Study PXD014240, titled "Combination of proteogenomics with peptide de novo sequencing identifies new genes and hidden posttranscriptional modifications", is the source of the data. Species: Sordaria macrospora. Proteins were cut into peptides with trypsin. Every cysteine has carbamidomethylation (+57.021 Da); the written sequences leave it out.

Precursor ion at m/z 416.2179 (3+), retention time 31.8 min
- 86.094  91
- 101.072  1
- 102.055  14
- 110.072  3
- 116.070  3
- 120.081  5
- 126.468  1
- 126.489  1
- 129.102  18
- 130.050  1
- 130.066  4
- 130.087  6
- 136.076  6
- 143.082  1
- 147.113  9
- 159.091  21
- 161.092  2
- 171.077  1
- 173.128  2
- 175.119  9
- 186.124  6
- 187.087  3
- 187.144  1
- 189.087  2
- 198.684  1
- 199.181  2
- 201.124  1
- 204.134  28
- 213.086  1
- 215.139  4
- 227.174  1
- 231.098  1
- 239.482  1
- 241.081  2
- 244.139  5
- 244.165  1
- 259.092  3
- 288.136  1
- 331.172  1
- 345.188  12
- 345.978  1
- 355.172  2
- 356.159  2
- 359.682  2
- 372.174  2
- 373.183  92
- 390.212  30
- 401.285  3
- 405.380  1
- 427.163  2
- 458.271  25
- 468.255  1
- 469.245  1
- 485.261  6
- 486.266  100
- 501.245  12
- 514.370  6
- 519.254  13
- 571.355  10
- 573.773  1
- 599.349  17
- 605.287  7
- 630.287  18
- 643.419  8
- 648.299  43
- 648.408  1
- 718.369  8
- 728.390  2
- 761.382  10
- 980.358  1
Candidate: RSEILEEWGK
Estimated confidence: 0.99
Alternative assignments: none
Modifications: none
Bonds covered: 8 of 9
Source protein: FAD-binding domain-containing protein (SMACR_07304, A0A8S8ZJW4)
Organism: Sordaria macrospora
Fragment matches: 147.113 = y1, 204.134 = y2, 390.212 = y3, 519.254 = y4, 648.299 = y5, 761.382 = y6, 244.139 = b2, 373.183 = b3, 486.266 = b4, 599.349 = b5, 728.390 = b6, 129.102 = y1-H2O, 130.087 = y1-NH3, 186.124 = y2-H2O, 501.245 = y4-H2O, 630.287 = y5-H2O, 355.172 = b3-H2O, 356.159 = b3-NH3, 468.255 = b4-H2O, 469.245 = b4-NH3, 345.188 = a3, 458.271 = a4, 571.355 = a5, 199.181 = int. IL-CO, 227.174 = int. IL, 231.098 = int. EE-CO, 241.081 = int. EE-H2O, 259.092 = int. EE, 372.174 = int. LEE, 485.261 = int. EILE, 86.094 = imm(L/I), 102.055 = imm(E), 159.091 = imm(W)